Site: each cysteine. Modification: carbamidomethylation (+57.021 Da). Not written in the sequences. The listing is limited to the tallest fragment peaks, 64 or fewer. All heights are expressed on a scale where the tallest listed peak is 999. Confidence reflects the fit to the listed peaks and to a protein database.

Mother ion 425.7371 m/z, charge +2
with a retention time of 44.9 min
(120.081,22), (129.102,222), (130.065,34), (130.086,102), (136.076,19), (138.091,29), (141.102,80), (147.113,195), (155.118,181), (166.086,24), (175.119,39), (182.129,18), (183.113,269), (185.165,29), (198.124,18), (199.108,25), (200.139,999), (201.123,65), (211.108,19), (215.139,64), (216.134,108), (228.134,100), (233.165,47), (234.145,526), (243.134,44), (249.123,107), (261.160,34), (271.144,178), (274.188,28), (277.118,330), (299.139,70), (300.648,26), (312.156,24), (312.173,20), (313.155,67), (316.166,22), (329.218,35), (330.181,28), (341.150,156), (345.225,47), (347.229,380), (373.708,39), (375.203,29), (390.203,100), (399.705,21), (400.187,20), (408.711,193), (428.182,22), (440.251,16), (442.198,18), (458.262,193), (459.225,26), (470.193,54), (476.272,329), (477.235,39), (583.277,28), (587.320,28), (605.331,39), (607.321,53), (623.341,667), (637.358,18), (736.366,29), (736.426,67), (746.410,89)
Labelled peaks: y1 = 147.11, y2 = 234.15, y3 = 347.23, y4 = 476.27, y5 = 623.34, y5²⁺ = 312.17, y6 = 736.43, b2 = 228.13, b3 = 375.20, y1-H2O = 129.10, y1-NH3 = 130.09, y2-H2O = 216.13, y3-H2O = 329.22, y4-H2O = 458.26, y5-H2O = 605.33, b2-NH3 = 211.11, a2 = 200.14, int. LS-H2O = 183.11, int. LS = 201.12, int. LF-CO = 233.17, int. FE-CO = 249.12, int. LF = 261.16, int. FE = 277.12, int. FELS = 477.24, imm(F) = 120.08
Interpretation: NLFELSK
Posterior probability: 0.99
Not ruled out: n/a
Molecular formula: C39H63N9O12 | Monoisotopic mass: 849.4596 Da | Bonds covered: 6 of 6 | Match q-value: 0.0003 | From protein: Acetyl-coenzyme A carboxylase carboxyl transferase subunit alpha (accA, A0AA86E0I0) | Residues: 174-180 | Precursor neutral mass: 849.460 Da
Further peaks fit a co-eluting peptide: IEFDIGR (2+), giving y1 = 175.12, b2 = 243.13, y3 = 345.23, b3 = 390.20, y5 = 607.32, y6 = 736.37

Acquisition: Organisms in this study: Sulfurospirillum multivorans and Sulfurospirillum cavolei NBRC 109482. Sample details: material: cells; extract: crude extract, short SDS gel cleanup. The proteins underwent trypsin digestion. Spectra were acquired by HCD fragmentation; the instrument was Orbitrap Fusion.